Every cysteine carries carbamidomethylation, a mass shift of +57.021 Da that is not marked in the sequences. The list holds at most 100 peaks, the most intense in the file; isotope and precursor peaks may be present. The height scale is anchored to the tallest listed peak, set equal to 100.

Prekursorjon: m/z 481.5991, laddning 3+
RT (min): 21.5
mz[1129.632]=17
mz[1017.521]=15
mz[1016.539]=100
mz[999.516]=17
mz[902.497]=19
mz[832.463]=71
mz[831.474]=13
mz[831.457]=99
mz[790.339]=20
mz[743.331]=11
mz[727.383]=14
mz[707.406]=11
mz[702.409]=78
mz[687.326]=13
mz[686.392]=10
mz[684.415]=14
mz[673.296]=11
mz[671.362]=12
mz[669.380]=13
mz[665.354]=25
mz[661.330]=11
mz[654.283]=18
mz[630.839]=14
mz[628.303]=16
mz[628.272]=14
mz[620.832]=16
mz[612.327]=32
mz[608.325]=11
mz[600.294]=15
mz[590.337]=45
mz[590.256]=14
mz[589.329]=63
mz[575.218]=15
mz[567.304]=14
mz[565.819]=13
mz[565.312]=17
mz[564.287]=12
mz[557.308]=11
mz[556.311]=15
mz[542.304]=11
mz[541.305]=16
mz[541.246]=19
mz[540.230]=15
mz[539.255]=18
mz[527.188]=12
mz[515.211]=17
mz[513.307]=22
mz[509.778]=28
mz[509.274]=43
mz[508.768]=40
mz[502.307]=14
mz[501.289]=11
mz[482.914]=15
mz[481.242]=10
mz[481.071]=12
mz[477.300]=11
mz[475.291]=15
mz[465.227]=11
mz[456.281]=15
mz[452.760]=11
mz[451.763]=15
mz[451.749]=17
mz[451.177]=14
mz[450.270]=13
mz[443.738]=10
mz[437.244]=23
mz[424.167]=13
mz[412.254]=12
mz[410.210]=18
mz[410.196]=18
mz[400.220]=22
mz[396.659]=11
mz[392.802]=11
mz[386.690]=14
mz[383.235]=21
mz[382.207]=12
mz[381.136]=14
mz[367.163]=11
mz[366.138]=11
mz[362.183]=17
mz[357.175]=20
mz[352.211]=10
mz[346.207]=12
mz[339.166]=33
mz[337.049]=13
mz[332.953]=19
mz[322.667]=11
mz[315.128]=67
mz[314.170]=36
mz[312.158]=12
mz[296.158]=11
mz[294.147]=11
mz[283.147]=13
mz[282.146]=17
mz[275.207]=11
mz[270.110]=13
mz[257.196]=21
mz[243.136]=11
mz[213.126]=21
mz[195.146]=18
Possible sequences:
  LAELGGAEINEAKK 99%
Molecular formula: C62H107N17O22
Precursor error: -1.5 ppm
Cleavages seen: 9 of 13
From protein: Tyrosine--tRNA ligase (tyrS, Q57DI5)
Precursor neutral mass: 1441.775 Da
Order not shown by the fragments: A2-E3, E11-A12
Annotated peaks: 257.196 = y2-H2O+, 275.207 = y2+, 296.158 = b3-H2O+, 314.170 = b3+, 315.128 = NEA internal, 339.166 = EIN-H2O internal, 357.175 = EIN internal, 451.749 = y8++, 475.291 = y4+, 508.768 = y10++, 509.274 = y10++ isotope, 509.778 = y10++ 2nd isotope, 541.305 = b6+, 542.304 = b6+ isotope, 556.311 = y11-H2O++, 565.312 = y11++, 565.819 = y11++ isotope, 589.329 = y5+, 590.337 = y5+ isotope, 612.327 = b7+, 620.832 = y12-H2O++, 665.354 = y13++, 684.415 = y6-H2O+, 702.409 = y6+, 831.457 = y7+, 832.463 = y7+ isotope, 902.497 = y8+, 999.516 = y10-NH3+, 1016.539 = y10+, 1129.632 = y11+

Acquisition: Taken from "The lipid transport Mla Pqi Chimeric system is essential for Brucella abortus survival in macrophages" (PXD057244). Sample from Brucella abortus. Sample details: material: cell lysate; extract: Strep-tag affinity pull-down of MpcA (MagStrep XT beads). Protein digestion was performed with trypsin. Analysis was carried out on timsTOF Pro.